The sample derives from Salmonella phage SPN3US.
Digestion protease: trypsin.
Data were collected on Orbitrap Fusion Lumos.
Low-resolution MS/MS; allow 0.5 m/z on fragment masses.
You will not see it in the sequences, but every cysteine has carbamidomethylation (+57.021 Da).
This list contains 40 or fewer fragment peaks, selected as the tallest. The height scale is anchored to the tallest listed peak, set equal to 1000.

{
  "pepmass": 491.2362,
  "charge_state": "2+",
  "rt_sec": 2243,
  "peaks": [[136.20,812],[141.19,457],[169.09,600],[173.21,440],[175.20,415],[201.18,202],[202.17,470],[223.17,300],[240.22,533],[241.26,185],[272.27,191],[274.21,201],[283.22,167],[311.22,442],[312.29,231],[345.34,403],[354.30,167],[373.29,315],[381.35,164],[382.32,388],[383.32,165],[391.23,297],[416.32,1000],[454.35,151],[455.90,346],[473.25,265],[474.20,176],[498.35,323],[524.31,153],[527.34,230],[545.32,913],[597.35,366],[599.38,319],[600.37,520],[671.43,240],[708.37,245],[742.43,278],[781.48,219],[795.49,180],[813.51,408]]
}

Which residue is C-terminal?
Arginine (R).

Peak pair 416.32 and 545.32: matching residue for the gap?
The separation is 129.00, consistent with glutamate (E) at residue mass 129.04.

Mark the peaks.
175.20 (y1 +R), 345.34 (y3 +AV), 416.32 (y4 +A), 545.32 (y5 +E), 795.49 (y7 +SY), 527.34 (y5-18), 169.09 (b2-18), 274.21 (y2 or b3), 708.37 (b7 or y6), 136.20 (Y immonium)

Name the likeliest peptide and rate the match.
EGSYEAAVR
Conf.: 99%